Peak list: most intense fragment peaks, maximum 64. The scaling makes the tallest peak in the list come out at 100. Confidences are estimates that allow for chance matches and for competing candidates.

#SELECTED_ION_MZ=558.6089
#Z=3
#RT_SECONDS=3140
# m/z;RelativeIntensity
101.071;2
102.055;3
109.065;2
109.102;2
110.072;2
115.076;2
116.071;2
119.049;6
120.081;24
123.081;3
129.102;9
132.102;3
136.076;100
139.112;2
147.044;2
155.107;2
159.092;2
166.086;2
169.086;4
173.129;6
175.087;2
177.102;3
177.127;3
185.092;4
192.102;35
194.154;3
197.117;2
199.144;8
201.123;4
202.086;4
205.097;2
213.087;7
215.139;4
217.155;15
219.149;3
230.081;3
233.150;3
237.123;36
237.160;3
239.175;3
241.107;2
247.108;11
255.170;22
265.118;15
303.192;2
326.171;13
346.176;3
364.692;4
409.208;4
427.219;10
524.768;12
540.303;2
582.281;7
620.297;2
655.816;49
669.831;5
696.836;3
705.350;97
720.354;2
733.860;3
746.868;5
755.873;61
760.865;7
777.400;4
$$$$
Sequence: YTVFDRDNNRVGFA
Confidence: 0.99
Lower-ranked matches: none
Modified residues: none
Formula: C74H108N22O23
Theoretical neutral mass: 1672.7958 Da
Error: +5.4 ppm
Protein match: Cathepsin D (Ctsd, P18242)
Taxon: Mus musculus
Stretches of unproven order: R6-D7, N8-G12, F13-A14
Matched peaks: 237.123 = y2; 777.400 = y7; 524.768 = y9²⁺; 582.281 = y10²⁺; 655.816 = y11²⁺; 705.350 = y12²⁺; 755.873 = y13²⁺; 265.118 = b2; 696.836 = y12-NH3²⁺; 746.868 = y13-H2O²⁺; 247.108 = b2-H2O; 346.176 = b3-H2O; 173.129 = internal TV-CO; 177.102 = internal GF-CO; 201.123 = internal TV; 205.097 = internal GF; 120.081 = immonium F; 136.076 = immonium Y

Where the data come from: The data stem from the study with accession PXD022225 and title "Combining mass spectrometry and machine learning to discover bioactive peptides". Taxon: Mus musculus. Sample conditions: material: brain; strain: C57BL/KS; genotype: Lepr db/+; health: lean control; time: age 15 weeks. Data were acquired on peptides that had not been treated with a protease. The spectra were recorded with HCD fragmentation.